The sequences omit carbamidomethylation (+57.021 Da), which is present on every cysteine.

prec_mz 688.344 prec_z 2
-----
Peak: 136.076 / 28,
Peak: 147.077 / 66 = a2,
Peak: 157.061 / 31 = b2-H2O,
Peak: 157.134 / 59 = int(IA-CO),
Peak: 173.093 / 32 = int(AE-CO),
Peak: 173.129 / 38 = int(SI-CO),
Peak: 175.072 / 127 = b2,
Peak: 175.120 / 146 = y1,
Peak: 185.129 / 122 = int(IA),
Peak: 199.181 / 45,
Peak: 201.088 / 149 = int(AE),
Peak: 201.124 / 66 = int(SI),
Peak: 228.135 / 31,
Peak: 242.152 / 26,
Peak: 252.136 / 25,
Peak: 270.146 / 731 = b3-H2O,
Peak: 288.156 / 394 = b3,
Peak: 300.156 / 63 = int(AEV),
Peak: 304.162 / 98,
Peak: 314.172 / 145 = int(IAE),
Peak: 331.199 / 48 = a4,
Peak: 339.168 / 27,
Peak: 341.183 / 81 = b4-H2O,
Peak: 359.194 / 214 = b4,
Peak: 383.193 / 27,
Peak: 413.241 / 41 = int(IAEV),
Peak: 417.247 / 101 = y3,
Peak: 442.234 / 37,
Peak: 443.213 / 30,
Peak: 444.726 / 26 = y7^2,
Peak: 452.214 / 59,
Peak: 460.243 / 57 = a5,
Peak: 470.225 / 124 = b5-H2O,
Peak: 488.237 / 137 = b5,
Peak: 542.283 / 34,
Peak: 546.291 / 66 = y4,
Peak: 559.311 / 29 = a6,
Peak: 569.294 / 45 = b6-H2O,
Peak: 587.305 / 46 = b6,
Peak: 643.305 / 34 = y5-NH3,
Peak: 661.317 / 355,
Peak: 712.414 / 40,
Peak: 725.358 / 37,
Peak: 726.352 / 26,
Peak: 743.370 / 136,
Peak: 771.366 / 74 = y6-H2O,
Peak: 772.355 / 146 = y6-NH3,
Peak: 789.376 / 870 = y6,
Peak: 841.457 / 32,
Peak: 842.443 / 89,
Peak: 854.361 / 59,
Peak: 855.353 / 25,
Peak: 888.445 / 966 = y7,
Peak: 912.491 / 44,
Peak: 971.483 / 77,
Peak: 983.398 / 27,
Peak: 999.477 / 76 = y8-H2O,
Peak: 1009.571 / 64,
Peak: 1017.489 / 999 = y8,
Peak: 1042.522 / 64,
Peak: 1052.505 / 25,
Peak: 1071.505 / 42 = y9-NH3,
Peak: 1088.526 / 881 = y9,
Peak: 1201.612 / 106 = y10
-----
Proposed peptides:
#1 SSIAEVENEELR - very strong, 98%
Modified residues: none
Share of listed intensity explained: 82%
Bonds covered: 8 of 11
Protein match: Nischarin (NISCH, Q9Y2I1)
Location: 1148-1159
Protein's organism: Homo sapiens
Order not shown by the fragments: E7-N8, E10-L11

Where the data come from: The sample was sourced from Homo sapiens. Ion dissociation was performed by HCD.